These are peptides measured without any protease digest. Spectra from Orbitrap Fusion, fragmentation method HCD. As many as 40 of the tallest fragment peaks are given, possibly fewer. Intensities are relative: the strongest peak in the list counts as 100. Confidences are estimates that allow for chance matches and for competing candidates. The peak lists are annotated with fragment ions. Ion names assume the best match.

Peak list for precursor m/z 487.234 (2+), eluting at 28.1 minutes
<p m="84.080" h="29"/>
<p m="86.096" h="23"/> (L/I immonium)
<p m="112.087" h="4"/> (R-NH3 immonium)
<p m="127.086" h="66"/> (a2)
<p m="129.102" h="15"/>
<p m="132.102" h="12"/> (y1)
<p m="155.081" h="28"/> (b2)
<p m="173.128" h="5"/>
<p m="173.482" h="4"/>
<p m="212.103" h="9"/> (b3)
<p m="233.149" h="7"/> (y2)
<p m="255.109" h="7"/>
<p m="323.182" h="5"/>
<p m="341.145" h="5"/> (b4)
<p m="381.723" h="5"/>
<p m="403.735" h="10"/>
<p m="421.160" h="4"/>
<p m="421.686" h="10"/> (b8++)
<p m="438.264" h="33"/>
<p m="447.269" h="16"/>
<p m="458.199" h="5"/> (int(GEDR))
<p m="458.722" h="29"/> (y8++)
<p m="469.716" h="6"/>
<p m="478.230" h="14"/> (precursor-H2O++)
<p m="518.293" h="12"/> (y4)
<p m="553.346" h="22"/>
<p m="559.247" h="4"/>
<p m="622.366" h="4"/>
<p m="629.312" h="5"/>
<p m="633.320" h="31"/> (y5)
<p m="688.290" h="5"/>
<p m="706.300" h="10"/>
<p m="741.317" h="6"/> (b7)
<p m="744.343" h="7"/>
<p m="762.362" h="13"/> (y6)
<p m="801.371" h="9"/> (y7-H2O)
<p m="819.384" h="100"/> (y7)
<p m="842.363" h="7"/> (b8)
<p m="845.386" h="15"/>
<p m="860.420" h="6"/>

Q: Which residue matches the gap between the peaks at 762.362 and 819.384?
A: Delta = 57.022; match: glycine (G) (residue mass 57.021).

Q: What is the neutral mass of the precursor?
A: 972.453 Da, obtained as 2 × (m/z − 1.00728).

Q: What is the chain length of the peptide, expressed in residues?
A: 9 residues long.

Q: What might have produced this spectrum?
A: GPGEDRETL [0.99]

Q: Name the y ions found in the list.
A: y1, y2, y4, y5, y6, y7 and y8.

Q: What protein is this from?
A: Protein phosphatase 1 regulatory subunit 15A (PPP1R15A, O75807), residues 88 to 96.

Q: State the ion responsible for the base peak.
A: That peak, m/z 819.384, is y7: the last 7 residues (GEDRETL), charge 1+.

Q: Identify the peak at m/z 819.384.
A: Ion: y7. m/z: 819.384. Corresponds to the last 7 residues (GEDRETL), charge 1+.